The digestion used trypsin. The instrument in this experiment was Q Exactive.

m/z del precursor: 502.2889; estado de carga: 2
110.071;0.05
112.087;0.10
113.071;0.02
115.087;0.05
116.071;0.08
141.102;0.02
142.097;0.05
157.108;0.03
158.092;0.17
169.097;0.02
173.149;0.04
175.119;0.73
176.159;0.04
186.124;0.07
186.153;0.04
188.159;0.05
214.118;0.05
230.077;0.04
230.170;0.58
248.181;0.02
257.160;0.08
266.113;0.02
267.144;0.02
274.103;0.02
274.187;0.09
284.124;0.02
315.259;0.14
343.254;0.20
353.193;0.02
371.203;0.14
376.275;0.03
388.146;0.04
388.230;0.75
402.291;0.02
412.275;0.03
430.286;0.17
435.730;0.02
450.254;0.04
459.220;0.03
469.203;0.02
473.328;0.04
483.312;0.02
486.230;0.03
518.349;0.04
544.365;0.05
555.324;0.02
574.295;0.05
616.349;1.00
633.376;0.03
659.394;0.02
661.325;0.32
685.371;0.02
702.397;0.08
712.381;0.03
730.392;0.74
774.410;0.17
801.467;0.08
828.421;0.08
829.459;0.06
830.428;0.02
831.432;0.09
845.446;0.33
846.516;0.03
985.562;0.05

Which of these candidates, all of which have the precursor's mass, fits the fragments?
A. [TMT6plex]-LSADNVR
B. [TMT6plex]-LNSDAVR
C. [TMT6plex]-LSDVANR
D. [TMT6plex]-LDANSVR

Best fit: A
Matched b and y ions: 10 for A, 6 for B, 6 for C and 6 for D.

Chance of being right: 95%
Interpreted peaks: 175.119 (y1 +R); 274.187 (y2 +V); 388.230 (y3 +N); 574.295 (y5 +AD); 661.325 (y6 +S); 343.254 (b1 +[TMT6plex]-L); 430.286 (b2 +S); 616.349 (b4 +AD); 730.392 (b5 +N); 829.459 (b6 +V); 157.108 (y1-H2O); 158.092 (y1-NH3); 257.160 (y2-NH3); 371.203 (y3-NH3); 486.230 (y4-NH3); 412.275 (b2-H2O); 483.312 (b3-H2O); 712.381 (b5-H2O); 315.259 (a1); 402.291 (a2); 473.328 (a3); 702.397 (a5); 801.467 (a6); 186.124 (internal-NV-CO); 214.118 (internal-NV); 230.077 (internal-DN); 274.103 (internal-SAD); 388.146 (internal-SADN); 112.087 (imm(R-NH3)); 230.170 (whole tag)